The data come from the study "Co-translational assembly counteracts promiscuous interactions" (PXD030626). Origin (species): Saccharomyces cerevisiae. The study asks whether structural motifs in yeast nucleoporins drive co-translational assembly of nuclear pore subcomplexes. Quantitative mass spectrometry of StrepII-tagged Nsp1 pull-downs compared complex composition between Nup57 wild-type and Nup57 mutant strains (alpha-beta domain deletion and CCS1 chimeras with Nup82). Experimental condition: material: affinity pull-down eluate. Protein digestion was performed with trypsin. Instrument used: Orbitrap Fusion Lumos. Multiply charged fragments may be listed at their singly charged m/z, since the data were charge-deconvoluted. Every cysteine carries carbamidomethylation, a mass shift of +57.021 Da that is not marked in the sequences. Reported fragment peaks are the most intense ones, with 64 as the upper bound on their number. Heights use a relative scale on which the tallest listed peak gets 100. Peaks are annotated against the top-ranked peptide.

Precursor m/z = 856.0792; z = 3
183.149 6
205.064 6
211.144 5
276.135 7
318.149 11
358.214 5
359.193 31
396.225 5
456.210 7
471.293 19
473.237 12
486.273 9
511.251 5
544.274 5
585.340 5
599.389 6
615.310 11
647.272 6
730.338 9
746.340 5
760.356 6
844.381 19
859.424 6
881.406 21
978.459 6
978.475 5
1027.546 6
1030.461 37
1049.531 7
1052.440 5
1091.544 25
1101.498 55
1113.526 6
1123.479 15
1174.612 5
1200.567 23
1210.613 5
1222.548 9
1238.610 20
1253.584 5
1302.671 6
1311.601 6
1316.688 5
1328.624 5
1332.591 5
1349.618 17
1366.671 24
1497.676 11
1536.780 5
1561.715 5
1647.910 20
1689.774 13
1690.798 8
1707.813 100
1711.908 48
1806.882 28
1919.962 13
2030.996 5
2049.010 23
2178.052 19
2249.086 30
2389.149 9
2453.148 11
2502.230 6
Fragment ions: no ion series assigned
Peptide candidates: no confident match
Observed mass: 2565.216 Da